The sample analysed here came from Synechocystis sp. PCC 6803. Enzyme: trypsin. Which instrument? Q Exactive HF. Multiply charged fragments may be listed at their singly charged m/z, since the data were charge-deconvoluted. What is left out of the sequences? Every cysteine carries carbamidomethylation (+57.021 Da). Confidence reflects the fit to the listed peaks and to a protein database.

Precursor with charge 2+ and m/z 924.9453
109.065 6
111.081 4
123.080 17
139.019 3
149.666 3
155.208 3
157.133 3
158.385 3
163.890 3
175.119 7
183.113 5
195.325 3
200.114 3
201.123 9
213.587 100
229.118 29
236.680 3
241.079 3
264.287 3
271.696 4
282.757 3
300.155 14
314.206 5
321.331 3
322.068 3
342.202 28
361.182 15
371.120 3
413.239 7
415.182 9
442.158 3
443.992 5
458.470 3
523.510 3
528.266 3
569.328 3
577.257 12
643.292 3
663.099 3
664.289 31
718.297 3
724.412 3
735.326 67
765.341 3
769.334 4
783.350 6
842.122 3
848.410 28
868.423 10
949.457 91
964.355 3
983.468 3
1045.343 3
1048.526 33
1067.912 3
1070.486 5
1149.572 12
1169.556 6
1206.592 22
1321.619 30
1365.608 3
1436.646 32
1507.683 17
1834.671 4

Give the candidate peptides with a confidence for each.
IDIADDGTVTIASSEGER [99%]

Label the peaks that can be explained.
y1: 175.12
y3: 361.18
y5: 577.26
y6: 664.29
y7: 735.33
y8: 848.41
y9: 949.46
y10: 1048.53
y11: 1149.57
y12: 1206.59
y13: 1321.62
y14: 1436.65
y15: 1507.68
b2: 229.12
b3: 342.20
b4: 413.24
b5: 528.27
b6: 643.29
y7-NH3: 718.30
b8-H2O: 783.35
b10-H2O: 983.47
a2: 201.12
a3: 314.21
internal DIA: 300.16
internal DIAD: 415.18

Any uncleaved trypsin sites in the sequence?
It has none.

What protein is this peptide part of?
Polyribonucleotide nucleotidyltransferase (pnp, P72659), residues 598 to 615.

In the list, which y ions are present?
y1, y3, y5, y6, y7, y8, y9, y10, y11, y12, y13, y14 and y15.